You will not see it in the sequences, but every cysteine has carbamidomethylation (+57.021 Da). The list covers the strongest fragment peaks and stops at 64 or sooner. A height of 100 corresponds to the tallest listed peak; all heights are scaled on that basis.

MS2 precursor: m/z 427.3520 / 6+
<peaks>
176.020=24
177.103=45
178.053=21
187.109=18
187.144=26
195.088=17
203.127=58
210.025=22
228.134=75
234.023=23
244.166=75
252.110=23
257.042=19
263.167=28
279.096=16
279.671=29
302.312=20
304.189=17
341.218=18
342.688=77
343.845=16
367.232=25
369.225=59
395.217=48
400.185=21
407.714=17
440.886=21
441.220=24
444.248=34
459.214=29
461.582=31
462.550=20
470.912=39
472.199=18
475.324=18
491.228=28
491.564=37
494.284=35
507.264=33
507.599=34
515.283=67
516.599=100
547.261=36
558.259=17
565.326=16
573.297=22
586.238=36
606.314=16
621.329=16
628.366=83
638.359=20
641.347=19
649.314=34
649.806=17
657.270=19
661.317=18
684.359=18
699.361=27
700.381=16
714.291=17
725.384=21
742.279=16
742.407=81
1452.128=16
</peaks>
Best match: GMGGHGYGGAGDASSGFHGGHFVHM(ox)R
Reliability: toss-up, 60%
Other contenders: none close
Observed mass: 2558.068 Da
Peaks accounted for: 395.217 y(3)-CH4SO, 459.214 y(3), 491.228 y(13)+++, 491.564 y(13)+++ isotope, 494.284 y(4)-CH4SO, 547.261 y(9)++, 641.347 y(5)-CH4SO, 649.314 y(11)++

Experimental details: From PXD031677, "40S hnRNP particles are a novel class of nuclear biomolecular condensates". Sample organism: Homo sapiens. For digestion, trypsin was used.